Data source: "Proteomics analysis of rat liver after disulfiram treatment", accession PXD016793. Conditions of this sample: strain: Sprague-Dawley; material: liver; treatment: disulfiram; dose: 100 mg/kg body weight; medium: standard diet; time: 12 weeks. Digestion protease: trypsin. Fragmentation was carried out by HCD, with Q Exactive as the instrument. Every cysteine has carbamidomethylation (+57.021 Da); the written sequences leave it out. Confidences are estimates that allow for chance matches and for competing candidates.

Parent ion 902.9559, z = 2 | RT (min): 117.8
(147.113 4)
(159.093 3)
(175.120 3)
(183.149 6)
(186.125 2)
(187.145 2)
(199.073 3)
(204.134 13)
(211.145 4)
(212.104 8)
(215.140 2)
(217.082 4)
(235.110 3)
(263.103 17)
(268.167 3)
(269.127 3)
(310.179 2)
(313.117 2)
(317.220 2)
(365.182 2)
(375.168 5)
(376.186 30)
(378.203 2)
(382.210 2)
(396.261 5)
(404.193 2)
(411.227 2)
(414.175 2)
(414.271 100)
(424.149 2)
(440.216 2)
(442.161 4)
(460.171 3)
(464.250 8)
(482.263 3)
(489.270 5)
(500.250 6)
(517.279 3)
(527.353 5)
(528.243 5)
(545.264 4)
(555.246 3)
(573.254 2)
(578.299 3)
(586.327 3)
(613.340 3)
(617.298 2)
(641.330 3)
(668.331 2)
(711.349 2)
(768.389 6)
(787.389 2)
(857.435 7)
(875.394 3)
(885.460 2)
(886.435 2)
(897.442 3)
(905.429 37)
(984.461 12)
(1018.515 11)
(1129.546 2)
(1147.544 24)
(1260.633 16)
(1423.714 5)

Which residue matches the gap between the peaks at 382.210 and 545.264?
That is a gap of 163.054, so it matches tyrosine (Y) (residue mass 163.063).

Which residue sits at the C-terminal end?
It is arginine (R).

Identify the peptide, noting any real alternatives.
* LGPNYLQ(deam)IPVNCPYR [99%]

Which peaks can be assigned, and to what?
175.120 → y1+
268.167 → b3+
269.127 → internal GPN
365.182 → b4-NH3+
375.168 → internal PNY
382.210 → b4+
517.279 → a5+
528.243 → b5-NH3+
545.264 → b5+
641.330 → b6-NH3+
787.389 → b7+
905.429 → y7+
1018.515 → y8+
1147.544 → y9+
1260.633 → y10+
1423.714 → y11+

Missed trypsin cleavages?
No missed sites.

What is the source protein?
Catalase (Cat, P04762), residues 366 to 380; number of other genes with the same peptide: 1.